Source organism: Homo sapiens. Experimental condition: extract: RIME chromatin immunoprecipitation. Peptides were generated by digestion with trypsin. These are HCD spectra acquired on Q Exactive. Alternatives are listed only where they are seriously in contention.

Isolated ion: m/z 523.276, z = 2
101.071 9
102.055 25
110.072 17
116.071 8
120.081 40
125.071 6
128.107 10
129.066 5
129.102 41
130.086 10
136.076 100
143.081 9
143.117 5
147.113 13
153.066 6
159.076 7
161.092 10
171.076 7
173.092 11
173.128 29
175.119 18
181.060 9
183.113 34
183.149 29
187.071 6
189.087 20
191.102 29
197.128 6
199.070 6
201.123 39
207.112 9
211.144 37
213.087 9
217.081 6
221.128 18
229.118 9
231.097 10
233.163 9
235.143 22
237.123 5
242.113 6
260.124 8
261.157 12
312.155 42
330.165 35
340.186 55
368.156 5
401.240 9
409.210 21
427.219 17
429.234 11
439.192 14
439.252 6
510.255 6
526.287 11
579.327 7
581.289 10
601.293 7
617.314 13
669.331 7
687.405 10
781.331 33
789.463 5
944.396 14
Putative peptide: ESLVAGQWR (strong)
Modifications: none
Theoretical neutral mass: 1044.5352 Da
Bond coverage: 4 of 8
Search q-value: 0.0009
Protein's organism: Homo sapiens
Fragment matches:
175.12	y1 +R
617.31	y5
217.08	b2 +ES
330.17	b3 +L
429.23	b4 +V
199.07	b2-H2O
312.16	b3-H2O
102.06	a1
189.09	a2
401.24	a4
101.07	immonium Q